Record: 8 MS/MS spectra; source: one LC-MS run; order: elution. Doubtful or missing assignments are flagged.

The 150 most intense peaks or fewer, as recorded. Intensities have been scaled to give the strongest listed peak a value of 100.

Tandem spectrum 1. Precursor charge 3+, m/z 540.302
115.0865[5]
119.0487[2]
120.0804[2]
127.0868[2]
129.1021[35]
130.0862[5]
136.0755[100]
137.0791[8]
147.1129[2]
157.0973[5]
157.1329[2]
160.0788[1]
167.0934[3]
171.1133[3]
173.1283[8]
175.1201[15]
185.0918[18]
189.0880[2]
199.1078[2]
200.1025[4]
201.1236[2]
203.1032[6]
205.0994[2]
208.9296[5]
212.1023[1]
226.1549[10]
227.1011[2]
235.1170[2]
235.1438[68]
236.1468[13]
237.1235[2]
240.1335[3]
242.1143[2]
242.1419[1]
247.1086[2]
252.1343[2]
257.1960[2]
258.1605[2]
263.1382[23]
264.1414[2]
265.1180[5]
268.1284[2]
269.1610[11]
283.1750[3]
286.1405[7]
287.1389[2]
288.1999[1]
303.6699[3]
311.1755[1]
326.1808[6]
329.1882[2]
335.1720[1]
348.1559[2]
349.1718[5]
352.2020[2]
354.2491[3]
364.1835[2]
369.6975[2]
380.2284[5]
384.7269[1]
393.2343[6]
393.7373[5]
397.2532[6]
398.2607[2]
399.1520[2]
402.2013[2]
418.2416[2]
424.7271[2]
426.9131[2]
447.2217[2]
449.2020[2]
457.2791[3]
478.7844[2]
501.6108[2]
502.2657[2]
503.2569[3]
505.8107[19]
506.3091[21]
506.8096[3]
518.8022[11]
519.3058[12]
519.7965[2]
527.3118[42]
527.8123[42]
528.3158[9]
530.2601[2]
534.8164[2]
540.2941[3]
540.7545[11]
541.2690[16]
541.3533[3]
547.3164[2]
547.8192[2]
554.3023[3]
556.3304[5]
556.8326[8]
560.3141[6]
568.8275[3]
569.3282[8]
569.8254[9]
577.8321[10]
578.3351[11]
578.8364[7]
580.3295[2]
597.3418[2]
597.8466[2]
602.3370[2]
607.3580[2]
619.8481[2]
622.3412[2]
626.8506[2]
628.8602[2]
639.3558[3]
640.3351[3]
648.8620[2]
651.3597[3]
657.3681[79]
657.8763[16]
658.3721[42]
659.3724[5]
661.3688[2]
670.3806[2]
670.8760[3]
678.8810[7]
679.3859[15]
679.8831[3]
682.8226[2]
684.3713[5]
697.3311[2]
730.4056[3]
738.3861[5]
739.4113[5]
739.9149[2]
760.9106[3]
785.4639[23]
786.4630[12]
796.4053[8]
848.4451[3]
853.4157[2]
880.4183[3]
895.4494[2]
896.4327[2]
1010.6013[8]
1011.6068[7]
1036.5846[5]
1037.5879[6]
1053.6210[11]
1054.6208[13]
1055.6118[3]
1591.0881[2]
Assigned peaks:
m/z 175.1201: y1 +R
m/z 288.1999: y2 +L
m/z 560.3141: y5 +NSA
m/z 657.3681: y6 +P
m/z 329.1882: y6++
m/z 785.4639: y7 +K
m/z 393.2343: y7++
m/z 478.7844: y8++ +K[Carbamyl]
m/z 1053.6210: y9 +P
m/z 527.3118: y9++
m/z 577.8321: y10++ +T
m/z 678.8810: y12++ +TT
m/z 263.1382: b2 +VY
m/z 364.1835: b3 +T
m/z 639.3558: y6-H2O
m/z 640.3351: y6-NH3
m/z 384.7269: y7-NH3++
m/z 1036.5846: y9-NH3
m/z 518.8022: y9-NH3++
m/z 568.8275: y10-H2O++
m/z 569.3282: y10-NH3++
m/z 619.8481: y11-NH3++
m/z 447.2217: b4-H2O
m/z 235.1438: a2
m/z 171.1133: int(TP-CO)
m/z 185.0918: int(TT-H2O)
m/z 199.1078: int(TP)
m/z 203.1032: int(TT)
m/z 212.1023: int(PN)
m/z 226.1549: int(KP)
m/z 237.1235: int(YT-CO)
m/z 247.1086: int(YT-H2O)
m/z 265.1180: int(YT)
m/z 269.1610: int(PK[Carbamyl])
m/z 397.2532: int(PK[Carbamyl]K)
m/z 136.0755: imm Y
m/z 137.0791: imm Y isotope
m/z 236.1468: a2 isotope
m/z 264.1414: b2 isotope
m/z 393.7373: y7++ isotope
m/z 398.2607: int(PK[Carbamyl]K) isotope
m/z 519.3058: y9-NH3++ isotope
m/z 527.8123: y9++ isotope
m/z 528.3158: y9++ 2nd isotope
m/z 569.8254: y10-NH3++ isotope
m/z 578.3351: y10++ isotope
m/z 578.8364: y10++ 2nd isotope
m/z 658.3721: y6 isotope
m/z 659.3724: y6 2nd isotope
m/z 786.4630: y7 isotope
m/z 1037.5879: y9-NH3 isotope
m/z 1054.6208: y9 isotope
Matches:
1. VYTTTPK[Carbamyl]KPNSALR [0.85]
Mods: carbamylation on K7
Theoretical neutral mass: 1617.8839 Da
Share of listed intensity explained: 64%

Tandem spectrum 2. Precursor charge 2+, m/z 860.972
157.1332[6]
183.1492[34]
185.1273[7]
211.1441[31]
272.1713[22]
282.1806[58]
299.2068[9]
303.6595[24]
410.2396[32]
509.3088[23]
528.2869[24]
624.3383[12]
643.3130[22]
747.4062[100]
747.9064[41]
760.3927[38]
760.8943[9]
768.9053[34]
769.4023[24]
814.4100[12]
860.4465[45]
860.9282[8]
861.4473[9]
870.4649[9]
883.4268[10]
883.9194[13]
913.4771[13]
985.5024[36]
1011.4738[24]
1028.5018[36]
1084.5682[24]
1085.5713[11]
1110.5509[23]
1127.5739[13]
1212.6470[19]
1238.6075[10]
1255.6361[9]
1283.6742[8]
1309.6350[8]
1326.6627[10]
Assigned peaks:
m/z 272.1713: y2 +PR
m/z 528.2869: y5 +ANA
m/z 643.3130: y6 +D
m/z 814.4100: y7 +K[Carbamyl]
m/z 913.4771: y8 +V
m/z 1028.5018: y9 +D
m/z 1127.5739: y10 +V
m/z 1255.6361: y11 +Q
m/z 1326.6627: y12 +A
m/z 768.9053: y14++ +PL
m/z 185.1273: b2 +IA
m/z 282.1806: b3 +P
m/z 1011.4738: y9-NH3
m/z 1110.5509: y10-NH3
m/z 1238.6075: y11-NH3
m/z 1309.6350: y12-NH3
m/z 760.3927: y14-NH3++
m/z 624.3383: b12-NH3++
m/z 157.1332: a2
m/z 183.1492: int(PL-CO)
m/z 211.1441: int(PL)
m/z 410.2396: int(PLAQ)
m/z 509.3088: int(PLAQV)
m/z 760.8943: y14-NH3++ isotope
m/z 769.4023: y14++ isotope
Matches:
1. IAPLAQVDVK[Carbamyl]DANAPR [0.90]
Mods: carbamylation on K10
Theoretical neutral mass: 1719.9268 Da
Share of listed intensity explained: 59%

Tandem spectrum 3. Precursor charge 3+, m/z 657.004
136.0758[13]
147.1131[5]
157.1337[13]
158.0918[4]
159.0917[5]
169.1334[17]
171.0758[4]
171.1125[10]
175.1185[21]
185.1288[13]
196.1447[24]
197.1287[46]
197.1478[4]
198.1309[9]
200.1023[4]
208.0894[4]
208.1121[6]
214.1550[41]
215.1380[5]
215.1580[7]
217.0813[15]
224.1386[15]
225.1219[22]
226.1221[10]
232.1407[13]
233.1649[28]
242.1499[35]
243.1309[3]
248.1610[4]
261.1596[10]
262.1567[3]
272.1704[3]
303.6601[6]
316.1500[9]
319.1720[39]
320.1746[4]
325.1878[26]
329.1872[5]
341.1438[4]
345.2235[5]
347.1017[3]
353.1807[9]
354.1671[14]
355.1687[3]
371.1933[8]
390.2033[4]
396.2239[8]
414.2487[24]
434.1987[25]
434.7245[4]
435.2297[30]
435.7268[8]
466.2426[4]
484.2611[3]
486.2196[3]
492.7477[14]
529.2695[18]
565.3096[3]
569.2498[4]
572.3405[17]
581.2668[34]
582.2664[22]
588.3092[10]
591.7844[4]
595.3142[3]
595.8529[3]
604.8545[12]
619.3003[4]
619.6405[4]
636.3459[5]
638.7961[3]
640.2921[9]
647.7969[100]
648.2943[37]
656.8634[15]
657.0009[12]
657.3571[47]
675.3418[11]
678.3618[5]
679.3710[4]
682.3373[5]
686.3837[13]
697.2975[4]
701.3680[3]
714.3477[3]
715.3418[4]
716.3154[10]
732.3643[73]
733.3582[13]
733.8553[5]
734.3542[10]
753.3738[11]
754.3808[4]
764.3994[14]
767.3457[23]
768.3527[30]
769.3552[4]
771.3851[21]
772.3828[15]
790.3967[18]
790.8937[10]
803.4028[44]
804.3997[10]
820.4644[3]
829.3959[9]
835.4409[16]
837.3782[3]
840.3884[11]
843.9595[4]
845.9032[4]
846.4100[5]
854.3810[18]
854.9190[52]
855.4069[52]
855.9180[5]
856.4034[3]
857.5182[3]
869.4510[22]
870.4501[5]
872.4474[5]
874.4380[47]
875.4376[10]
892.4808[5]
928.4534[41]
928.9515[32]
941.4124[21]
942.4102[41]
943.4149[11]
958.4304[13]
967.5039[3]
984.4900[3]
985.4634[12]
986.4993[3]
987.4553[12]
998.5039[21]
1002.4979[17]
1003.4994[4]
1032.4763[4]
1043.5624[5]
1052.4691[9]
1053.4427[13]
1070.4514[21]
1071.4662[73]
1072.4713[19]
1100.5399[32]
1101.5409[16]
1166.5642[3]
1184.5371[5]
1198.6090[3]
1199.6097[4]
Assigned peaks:
m/z 175.1185: y1 +R
m/z 272.1704: y2 +P
m/z 414.2487: y4 +AA
m/z 529.2695: y5 +D
m/z 329.1872: y6++ +K
m/z 869.4510: y8 +PD
m/z 435.2297: y8++
m/z 998.5039: y9 +D[Methyl]
m/z 790.3967: y13++
m/z 854.9190: y14++ +E
m/z 928.4534: y15++ +F
m/z 619.3003: y15+++
m/z 261.1596: b2 +IF
m/z 390.2033: b3 +E
m/z 1100.5399: b8
m/z 158.0918: y1-NH3
m/z 845.9032: y14-H2O++
m/z 846.4100: y14-NH3++
m/z 233.1649: a2
m/z 657.0009: parent+++
m/z 136.0758: imm Y
m/z 619.6405: y15+++ isotope
m/z 790.8937: y13++ isotope
m/z 870.4501: y8 isotope
m/z 928.9515: y15++ isotope
m/z 1101.5409: b8 isotope
Matches:
1. IFEVYRYD[Methyl]PDKDAAPR [0.65]
2. IFEVYR[Methyl]YDPDKDAAPR [0.20]
The doubt is over which residue is modified.

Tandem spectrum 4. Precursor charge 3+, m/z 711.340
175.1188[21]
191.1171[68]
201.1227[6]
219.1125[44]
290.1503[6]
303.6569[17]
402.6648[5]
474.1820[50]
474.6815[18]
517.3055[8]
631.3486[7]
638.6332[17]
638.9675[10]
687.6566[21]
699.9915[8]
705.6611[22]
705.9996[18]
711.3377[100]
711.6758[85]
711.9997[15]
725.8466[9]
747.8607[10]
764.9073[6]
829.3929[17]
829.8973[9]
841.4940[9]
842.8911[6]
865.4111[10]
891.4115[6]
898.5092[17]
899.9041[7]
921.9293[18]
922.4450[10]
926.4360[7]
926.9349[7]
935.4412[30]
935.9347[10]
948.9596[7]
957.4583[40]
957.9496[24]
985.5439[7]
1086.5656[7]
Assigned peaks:
m/z 175.1188: y1 +R
m/z 517.3055: y5
m/z 631.3486: y6 +N
m/z 841.4940: y8 +PL
m/z 898.5092: y9 +G
m/z 985.5439: y10 +S
m/z 747.8607: y15++
m/z 829.3929: y16++ +Y
m/z 921.9293: y18++ +NA
m/z 957.4583: y19++ +A
m/z 687.6566: y20+++ +F
m/z 219.1125: b2 +AF
m/z 290.1503: b3 +A
m/z 948.9596: y19-NH3++
m/z 191.1171: a2
m/z 705.6611: parent-NH3+++
m/z 711.3377: parent+++
m/z 201.1227: int(VT)
m/z 705.9996: parent-NH3+++ isotope
m/z 711.6758: parent+++ isotope
m/z 829.8973: y16++ isotope
Matches:
1. AFANAYGVDVTSGPLNGLTAR and a calcium ion in place of two protons (+37.947 Da), position not fixed by the fragments [0.90]

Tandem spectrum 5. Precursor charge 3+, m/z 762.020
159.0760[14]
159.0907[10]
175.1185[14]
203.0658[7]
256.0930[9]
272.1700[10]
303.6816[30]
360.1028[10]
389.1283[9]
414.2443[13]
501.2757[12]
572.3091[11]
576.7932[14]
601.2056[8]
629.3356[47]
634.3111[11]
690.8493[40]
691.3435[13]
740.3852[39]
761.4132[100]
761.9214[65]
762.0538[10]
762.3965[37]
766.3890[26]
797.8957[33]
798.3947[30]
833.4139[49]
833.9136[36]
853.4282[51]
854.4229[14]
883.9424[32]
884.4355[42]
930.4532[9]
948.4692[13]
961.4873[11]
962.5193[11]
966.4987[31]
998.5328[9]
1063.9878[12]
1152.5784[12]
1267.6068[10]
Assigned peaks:
m/z 501.2757: y5
m/z 572.3091: y6 +A
m/z 629.3356: y7 +G
m/z 766.3890: y8 +H
m/z 853.4282: y9 +S
m/z 966.4987: y10 +L
m/z 1152.5784: y11 +W
m/z 576.7932: y11++
m/z 1267.6068: y12 +D
m/z 634.3111: y12++
m/z 690.8493: y13++ +L
m/z 740.3852: y14++ +V
m/z 797.8957: y15++ +D
m/z 833.4139: y16++ +A
m/z 883.9424: y17++ +T
m/z 948.4692: y18++ +E
m/z 159.0760: b2 +AS
m/z 389.1283: b4 +DD
m/z 256.0930: b3-H2O
m/z 601.2056: b6-H2O
m/z 203.0658: int(SD)
m/z 360.1028: int(DDE)
m/z 159.0907: imm W
m/z 798.3947: y15++ isotope
m/z 833.9136: y16++ isotope
Matches:
1. ASDDETADVLDWLSHGAS[Formyl]PAAK [0.85]
Mods: formylation on S18
Theoretical neutral mass: 2283.0291 Da
Share of listed intensity explained: 59%

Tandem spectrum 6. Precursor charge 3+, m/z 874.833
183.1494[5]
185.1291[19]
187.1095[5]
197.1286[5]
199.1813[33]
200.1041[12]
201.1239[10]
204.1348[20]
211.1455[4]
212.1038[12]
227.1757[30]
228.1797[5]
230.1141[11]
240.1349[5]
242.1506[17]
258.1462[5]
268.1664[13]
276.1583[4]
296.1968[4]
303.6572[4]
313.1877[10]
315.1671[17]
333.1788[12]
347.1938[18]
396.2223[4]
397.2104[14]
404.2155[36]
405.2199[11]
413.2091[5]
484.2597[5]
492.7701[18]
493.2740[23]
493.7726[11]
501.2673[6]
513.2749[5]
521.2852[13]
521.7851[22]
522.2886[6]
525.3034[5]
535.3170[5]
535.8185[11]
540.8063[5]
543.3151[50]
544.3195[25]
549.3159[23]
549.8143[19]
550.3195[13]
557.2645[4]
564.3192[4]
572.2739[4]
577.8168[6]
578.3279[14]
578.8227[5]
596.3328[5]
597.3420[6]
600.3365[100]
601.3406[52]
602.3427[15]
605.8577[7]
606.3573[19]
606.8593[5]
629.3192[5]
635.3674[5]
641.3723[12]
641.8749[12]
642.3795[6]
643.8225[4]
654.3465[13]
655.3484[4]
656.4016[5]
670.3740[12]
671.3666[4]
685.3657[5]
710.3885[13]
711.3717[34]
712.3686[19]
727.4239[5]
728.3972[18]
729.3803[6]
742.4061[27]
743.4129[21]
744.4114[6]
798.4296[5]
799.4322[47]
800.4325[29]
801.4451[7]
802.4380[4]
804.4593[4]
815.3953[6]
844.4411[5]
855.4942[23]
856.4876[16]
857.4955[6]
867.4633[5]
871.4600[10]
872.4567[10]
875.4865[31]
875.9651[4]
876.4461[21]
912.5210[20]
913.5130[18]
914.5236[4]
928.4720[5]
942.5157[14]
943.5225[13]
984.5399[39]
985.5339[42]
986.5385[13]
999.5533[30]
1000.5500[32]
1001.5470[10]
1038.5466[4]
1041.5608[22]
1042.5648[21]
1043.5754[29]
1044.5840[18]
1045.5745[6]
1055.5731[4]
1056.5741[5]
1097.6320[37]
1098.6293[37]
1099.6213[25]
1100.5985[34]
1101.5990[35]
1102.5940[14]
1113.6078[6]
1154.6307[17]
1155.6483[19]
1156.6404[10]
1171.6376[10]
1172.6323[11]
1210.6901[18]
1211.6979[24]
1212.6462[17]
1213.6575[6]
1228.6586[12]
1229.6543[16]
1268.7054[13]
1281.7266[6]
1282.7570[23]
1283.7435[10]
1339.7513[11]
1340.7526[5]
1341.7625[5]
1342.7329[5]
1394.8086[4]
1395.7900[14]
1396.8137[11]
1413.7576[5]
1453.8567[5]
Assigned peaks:
m/z 204.1348: y1 +K[Carbamidomethyl]
m/z 333.1788: y2 +E
m/z 404.2155: y3 +A
m/z 600.3365: y5 +PV
m/z 728.3972: y6 +Q
m/z 1100.5985: y10
m/z 1228.6586: y11 +Q
m/z 671.3666: y12++ +L
m/z 1041.5608: y19++
m/z 227.1757: b2 +LL
m/z 656.4016: b6
m/z 855.4942: b8 +AQ
m/z 984.5399: b9 +E
m/z 492.7701: b9++
m/z 1097.6320: b10 +L
m/z 549.3159: b10++
m/z 605.8577: b11++ +I
m/z 641.3723: b12++ +A
m/z 187.1095: y1-NH3
m/z 315.1671: y2-H2O
m/z 710.3885: y6-H2O
m/z 711.3717: y6-NH3
m/z 296.1968: b3-H2O
m/z 484.2597: b9-NH3++
m/z 540.8063: b10-NH3++
m/z 597.3420: b11-NH3++
m/z 199.1813: a2
m/z 268.1664: int(PVA)
m/z 313.1877: int(ALQ)
m/z 396.2223: int(QPVA)
m/z 397.2104: int(PVAE)
m/z 228.1797: b2 isotope
m/z 405.2199: y3 isotope
m/z 549.8143: b10++ isotope
m/z 550.3195: b10++ 2nd isotope
m/z 601.3406: y5 isotope
m/z 602.3427: y5 2nd isotope
m/z 641.8749: b12++ isotope
m/z 642.3795: b12++ 2nd isotope
m/z 712.3686: y6-NH3 isotope
m/z 1098.6293: b10 isotope
m/z 1101.5990: y10 isotope
m/z 1102.5940: y10 2nd isotope
m/z 1229.6543: y11 isotope
Matches:
1. LLSVKDAQELIALQASLTQPVAEK[Carbamidomethyl] [0.60]
2. LLSVKDAQELIALQASLTQPVAE[Carbamidomethyl]K [0.15]
The doubt is over which residue is modified.

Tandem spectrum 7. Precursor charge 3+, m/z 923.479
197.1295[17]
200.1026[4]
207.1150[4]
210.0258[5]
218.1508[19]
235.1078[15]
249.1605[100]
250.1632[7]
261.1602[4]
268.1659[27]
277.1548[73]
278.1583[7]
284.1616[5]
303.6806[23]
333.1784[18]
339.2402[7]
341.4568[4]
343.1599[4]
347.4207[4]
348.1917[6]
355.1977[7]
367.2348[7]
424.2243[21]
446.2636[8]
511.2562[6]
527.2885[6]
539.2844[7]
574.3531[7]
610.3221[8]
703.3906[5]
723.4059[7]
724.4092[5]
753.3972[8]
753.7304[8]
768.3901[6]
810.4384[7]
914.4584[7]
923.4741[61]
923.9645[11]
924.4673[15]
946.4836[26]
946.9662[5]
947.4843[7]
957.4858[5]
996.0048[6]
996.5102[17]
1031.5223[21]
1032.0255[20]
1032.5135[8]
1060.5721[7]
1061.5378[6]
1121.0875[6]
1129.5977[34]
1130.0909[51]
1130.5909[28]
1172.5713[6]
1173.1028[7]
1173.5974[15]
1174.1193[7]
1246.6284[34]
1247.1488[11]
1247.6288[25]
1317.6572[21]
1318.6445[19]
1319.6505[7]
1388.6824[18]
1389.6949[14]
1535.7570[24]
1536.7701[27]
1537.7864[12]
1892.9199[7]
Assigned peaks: none
Matches: none found

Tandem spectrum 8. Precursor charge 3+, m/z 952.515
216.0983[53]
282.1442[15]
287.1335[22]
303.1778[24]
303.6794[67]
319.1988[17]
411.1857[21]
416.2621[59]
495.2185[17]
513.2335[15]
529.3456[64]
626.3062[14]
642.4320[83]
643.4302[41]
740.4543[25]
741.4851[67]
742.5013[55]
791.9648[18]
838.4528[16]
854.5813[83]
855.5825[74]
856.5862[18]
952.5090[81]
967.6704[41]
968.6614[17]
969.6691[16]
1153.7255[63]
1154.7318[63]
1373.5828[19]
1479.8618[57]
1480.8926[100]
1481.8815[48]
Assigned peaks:
m/z 303.1778: y2 +QR
m/z 416.2621: y3 +L
m/z 529.3456: y4 +L
m/z 642.4320: y5 +L
m/z 741.4851: y6 +V
m/z 854.5813: y7 +L
m/z 967.6704: y8 +I
m/z 1153.7255: y10 +GE
m/z 1479.8618: y13 +PTQ
m/z 740.4543: y13++
m/z 216.0983: b2 +SQ
m/z 287.1335: b3 +A
m/z 513.2335: int(PTQGE)
m/z 643.4302: y5 isotope
m/z 855.5825: y7 isotope
m/z 856.5862: y7 2nd isotope
m/z 1154.7318: y10 isotope
Matches:
1. SQAWDWAEGAGLTPTQGEILVLLLQR at M+3 [0.90]
Mods: none
Theoretical neutral mass: 2851.4868 Da
Share of listed intensity explained: 62%

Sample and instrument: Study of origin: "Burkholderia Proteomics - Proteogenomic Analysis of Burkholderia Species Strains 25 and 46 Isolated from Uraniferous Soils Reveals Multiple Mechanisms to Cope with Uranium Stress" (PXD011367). The sample material stems from Burkholderia sp. H5.7(2011). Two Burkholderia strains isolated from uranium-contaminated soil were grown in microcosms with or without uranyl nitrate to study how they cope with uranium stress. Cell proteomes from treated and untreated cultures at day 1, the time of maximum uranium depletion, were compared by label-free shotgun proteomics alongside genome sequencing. Sample details: strain: SRS-46; genome: SAMN08567954; material: cells; treatment: uranyl nitrate; dose: 1000 µM uranium; time: 1 day; medium: 4 M medium with 0.04% yeast extract. Protease: trypsin. Instrument for these spectra: Q Exactive.